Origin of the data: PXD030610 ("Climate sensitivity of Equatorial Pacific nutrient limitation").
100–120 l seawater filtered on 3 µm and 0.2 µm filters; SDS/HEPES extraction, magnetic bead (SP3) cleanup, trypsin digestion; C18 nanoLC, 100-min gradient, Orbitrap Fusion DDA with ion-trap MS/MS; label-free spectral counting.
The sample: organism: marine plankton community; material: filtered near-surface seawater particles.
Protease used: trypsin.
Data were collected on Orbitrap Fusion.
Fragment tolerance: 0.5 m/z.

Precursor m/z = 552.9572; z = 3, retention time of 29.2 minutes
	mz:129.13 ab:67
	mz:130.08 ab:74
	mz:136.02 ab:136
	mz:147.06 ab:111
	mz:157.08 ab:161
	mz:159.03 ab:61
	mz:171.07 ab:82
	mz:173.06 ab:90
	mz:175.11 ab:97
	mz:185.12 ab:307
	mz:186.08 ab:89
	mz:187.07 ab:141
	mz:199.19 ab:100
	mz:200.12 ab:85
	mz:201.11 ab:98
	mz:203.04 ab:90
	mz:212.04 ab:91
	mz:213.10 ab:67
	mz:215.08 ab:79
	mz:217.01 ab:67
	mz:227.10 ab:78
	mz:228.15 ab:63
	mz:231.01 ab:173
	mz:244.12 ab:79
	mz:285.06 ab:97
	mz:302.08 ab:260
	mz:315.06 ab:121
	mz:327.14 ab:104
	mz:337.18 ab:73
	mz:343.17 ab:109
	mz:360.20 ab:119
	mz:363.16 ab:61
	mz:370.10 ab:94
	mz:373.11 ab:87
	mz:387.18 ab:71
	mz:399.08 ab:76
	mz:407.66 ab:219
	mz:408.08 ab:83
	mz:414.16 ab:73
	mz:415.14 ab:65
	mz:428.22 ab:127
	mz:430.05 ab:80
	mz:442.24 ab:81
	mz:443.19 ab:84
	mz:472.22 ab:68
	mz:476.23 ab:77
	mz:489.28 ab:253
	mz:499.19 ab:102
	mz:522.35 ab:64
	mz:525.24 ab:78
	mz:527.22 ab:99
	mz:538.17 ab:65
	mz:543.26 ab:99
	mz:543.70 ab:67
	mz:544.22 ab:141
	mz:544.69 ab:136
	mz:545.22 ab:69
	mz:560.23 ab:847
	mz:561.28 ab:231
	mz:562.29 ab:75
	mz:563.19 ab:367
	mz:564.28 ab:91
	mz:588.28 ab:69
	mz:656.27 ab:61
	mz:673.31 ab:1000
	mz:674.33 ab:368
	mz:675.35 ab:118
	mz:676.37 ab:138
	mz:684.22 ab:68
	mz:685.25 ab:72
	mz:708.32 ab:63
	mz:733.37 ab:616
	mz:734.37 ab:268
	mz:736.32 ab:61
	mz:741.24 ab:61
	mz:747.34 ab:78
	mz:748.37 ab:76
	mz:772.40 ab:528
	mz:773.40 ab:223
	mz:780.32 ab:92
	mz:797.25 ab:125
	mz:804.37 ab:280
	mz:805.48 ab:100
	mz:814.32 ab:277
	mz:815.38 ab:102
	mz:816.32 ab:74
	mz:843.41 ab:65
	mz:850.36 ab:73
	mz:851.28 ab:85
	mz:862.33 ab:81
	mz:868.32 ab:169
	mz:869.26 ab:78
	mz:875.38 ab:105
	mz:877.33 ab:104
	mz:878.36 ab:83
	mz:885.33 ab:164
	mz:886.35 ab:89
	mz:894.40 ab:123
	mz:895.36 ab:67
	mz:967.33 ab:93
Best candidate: IAENAGSNGAVIAENVK
Chance of being right: 0.99
Modifications: none
Monoisotopic mass: 1655.8479 Da
Precursor mass error: +1.1 ppm
Cleavages seen: 10 of 16
Observed mass: 1655.850 Da
Ions assigned: 129.13 -> y1-H2O | 130.08 -> y1-NH3 | 147.06 -> y1 | 157.08 -> a2 | 185.12 -> b2 | 337.18 -> y6++ | 343.17 -> y3-NH3 | 360.20 -> y3 | 407.66 -> b9++ | 428.22 -> b4 | 443.19 -> b10++ | 472.22 -> y4-NH3 | 489.28 -> y4 | 499.19 -> b5 | 538.17 -> b6-H2O | 543.26 -> y5-NH3 | 560.23 -> y5 | 561.28 -> y5 13C | 656.27 -> y6-NH3 | 673.31 -> y6 | 674.33 -> y6 13C | 772.40 -> y7 | 773.40 -> y7 13C | 814.32 -> b9 | 815.38 -> b9 13C | 843.41 -> y8 | 885.33 -> b10 | 886.35 -> b10 13C